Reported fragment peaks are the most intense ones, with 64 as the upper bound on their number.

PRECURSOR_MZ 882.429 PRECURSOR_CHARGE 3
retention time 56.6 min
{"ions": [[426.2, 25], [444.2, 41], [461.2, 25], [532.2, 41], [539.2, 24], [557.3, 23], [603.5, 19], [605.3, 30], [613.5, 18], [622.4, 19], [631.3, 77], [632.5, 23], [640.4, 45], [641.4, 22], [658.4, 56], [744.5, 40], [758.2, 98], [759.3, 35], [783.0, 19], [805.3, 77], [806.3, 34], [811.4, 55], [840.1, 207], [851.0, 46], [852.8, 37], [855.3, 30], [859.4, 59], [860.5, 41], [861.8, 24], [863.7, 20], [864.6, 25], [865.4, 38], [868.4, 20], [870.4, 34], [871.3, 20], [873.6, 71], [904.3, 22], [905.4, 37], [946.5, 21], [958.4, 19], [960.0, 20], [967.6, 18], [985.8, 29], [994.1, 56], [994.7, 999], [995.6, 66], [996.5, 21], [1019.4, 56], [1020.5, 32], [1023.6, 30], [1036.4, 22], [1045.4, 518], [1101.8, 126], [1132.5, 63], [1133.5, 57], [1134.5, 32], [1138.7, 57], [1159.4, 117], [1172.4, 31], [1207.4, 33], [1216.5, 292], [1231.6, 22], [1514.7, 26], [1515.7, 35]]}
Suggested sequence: TLNDLTPIVGGTMNTIHSM(+15.99)TNDQR
Confidence: leaning
Lower-ranked matches: TLNDLTPIVGGTM(+15.99)NTIHSMTNDQR [doubtful]
Localization is not certain.
Marked peaks, assuming the first: y18++ = 994.7, y19++ = 1045.4, y22++ = 1216.5, y15++ = 840.1, y20++ = 1101.8, y21++ = 1159.4, b6+ = 658.4, b6-H2O+ = 640.4, y4+ = 532.2, b4+ = 444.2, b4-H2O+ = 426.2, b5-H2O+ = 539.2, b5+ = 557.3, b8+ = 868.4, b9+ = 967.6

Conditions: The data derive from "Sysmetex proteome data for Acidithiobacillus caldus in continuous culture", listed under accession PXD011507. Sample: Acidithiobacillus caldus. The sample: strain: DSM 8584; genome: GCF_000175575.2; setting: axenic continuous culture, 38 °C; medium: Mackintosh basal salt medium with 5 mM potassium tetrathionate, pH 2.0. Digestion of the proteins employed trypsin. For these measurements the instrument was LTQ Orbitrap Elite and fragmentation was done by CID. Low-resolution MS/MS; allow 0.5 m/z on fragment masses.